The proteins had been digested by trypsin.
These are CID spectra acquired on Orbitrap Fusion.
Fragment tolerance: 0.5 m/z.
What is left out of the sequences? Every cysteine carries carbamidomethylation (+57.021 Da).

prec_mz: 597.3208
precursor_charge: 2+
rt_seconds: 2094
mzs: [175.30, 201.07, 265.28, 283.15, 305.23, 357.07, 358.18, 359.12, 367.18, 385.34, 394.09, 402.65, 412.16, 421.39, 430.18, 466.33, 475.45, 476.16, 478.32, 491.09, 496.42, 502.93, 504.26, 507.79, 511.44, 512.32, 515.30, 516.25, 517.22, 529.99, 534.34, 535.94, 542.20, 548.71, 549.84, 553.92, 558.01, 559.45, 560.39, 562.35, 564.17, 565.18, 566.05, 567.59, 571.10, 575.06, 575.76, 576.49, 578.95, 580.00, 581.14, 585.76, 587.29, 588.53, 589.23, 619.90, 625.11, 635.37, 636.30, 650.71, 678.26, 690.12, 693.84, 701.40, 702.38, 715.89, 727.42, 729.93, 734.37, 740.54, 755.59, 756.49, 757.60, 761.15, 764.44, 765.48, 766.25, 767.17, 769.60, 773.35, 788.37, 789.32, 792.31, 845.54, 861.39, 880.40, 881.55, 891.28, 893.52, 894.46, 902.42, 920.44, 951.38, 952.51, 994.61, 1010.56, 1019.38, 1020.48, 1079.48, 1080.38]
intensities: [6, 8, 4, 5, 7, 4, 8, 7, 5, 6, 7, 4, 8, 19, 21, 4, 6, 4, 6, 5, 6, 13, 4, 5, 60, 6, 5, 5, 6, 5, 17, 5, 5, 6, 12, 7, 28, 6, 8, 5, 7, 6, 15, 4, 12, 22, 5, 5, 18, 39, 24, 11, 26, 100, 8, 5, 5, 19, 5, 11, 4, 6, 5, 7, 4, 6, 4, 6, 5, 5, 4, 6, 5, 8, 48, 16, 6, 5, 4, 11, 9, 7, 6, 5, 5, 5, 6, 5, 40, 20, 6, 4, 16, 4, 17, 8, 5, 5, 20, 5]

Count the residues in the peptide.
The peptide has 10 residues.

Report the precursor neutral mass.
Multiplying (m/z − 1.00728) by 2 gives a neutral mass of 1192.627 Da.

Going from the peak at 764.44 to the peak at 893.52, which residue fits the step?
The gap comes to 129.08. The residue that fits is glutamate (E), residue mass 129.04.

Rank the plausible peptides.
GDKEETIFVR
Confidence: very strong

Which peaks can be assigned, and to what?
[(283.15, "b3-H2O"), (412.16, "b4-H2O"), (421.39, "y3"), (430.18, "b4"), (511.44, "y8^2"), (534.34, "y4"), (542.20, "b5-NH3"), (588.53, "parent-H2O^2"), (635.37, "y5"), (636.30, "y5 iso1"), (764.44, "y6"), (765.48, "y6 iso1"), (773.35, "b7"), (893.52, "y7"), (894.46, "y7 iso1"), (902.42, "b8-H2O"), (920.44, "b8")]

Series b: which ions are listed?
b4, b7 and b8.

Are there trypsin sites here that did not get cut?
The missed-cleavage count is 1, with no cut after K3.